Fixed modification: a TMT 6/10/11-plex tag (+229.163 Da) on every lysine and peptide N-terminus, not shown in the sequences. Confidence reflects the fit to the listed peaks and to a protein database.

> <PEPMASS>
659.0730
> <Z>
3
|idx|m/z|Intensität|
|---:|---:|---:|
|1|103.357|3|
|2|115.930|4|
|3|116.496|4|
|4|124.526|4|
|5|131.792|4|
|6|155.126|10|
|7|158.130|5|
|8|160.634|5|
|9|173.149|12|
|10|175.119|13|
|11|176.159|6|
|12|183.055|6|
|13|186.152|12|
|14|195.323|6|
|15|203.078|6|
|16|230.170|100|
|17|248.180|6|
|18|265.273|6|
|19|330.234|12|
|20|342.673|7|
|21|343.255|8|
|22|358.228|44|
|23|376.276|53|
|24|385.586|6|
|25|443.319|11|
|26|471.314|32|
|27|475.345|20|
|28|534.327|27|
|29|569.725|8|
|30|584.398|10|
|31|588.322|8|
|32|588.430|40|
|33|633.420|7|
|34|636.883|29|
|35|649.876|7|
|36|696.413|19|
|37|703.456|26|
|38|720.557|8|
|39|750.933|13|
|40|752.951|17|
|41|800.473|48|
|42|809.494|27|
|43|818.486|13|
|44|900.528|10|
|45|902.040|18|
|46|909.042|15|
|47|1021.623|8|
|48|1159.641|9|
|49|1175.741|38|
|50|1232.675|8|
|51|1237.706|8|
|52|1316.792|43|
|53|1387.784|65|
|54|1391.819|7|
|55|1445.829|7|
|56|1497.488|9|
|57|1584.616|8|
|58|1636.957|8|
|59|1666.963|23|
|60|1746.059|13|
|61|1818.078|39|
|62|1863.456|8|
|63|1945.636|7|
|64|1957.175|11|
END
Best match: QIITDKDDLVK, 99%
Formula: C80[13C]12H158N17[15N]3O26
Calculated monoisotopic mass: 1974.1970 Da
Error: +0.1 ppm
Explained intensity: 59%
Cleavages seen: 9 of 10
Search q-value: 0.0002
Source protein: Vacuolar protein sorting-associated protein 37A (VPS37A, A0A8C0P2Z0)
Residues: 263-273
Species: Canis lupus
Observed mass: 1974.197 Da
Order not fixed by the main ion series: T4-D5
Marked peaks:
  230.170 whole tag
  1387.784 b8
  376.276 y1
  800.473 b5
  358.228 b1
  588.430 y3
  1175.741 y6
  471.314 b2
  636.883 b7²⁺
  809.494 y10²⁺
  703.456 y4
  475.345 y2
  696.413 y8²⁺
  752.951 y9²⁺
  750.933 b9²⁺
  818.486 y5
  330.234 a1
  443.319 a2
  584.398 b3
  588.322 internal DKD
  1391.819 y8

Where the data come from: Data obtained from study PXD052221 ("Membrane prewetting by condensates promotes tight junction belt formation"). The sample comes from Canis lupus familiaris. Conditions of this sample: strain: MDCK-II. Peptides were generated by digestion with trypsin. Acquisition was done on Orbitrap Fusion Lumos.